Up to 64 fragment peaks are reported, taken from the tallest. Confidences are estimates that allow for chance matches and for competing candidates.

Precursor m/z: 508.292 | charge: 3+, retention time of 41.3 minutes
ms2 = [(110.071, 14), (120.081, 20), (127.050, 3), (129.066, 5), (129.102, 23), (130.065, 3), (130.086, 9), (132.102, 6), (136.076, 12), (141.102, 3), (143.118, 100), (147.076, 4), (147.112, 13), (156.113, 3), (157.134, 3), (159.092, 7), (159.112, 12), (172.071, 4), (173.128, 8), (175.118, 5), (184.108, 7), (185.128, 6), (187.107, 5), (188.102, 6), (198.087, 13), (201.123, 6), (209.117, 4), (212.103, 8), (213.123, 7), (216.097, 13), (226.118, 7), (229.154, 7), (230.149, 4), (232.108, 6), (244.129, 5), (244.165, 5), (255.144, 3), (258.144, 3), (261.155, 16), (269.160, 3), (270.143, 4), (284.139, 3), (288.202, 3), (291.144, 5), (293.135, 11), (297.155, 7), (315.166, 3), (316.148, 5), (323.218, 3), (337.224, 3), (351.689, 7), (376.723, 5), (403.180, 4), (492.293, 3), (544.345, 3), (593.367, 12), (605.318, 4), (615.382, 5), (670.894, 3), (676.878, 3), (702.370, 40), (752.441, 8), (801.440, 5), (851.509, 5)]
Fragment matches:
y1 147.112
y2 261.155
y5 544.345
y6 615.382
y7 752.441
y7 2+ 376.723
y8 851.509
y13 2+ 676.878
b2 258.144
y1-H2O 129.102
y1-NH3 130.086
y2-NH3 244.129
a1 143.118
a2 230.149
int(SLD) 316.148
int(SSLD) 403.180
imm H 110.071
Best hit: [Carbamidomethyl]-LSSLDVVHAALVNK
Conf.: 0.80
Competing matches: another sequence or form - 0.20
Neutral mass: 1521.854 Da

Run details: Recorded for this sample: material: liver. The digest was prepared with trypsin. Method used for fragmentation: HCD.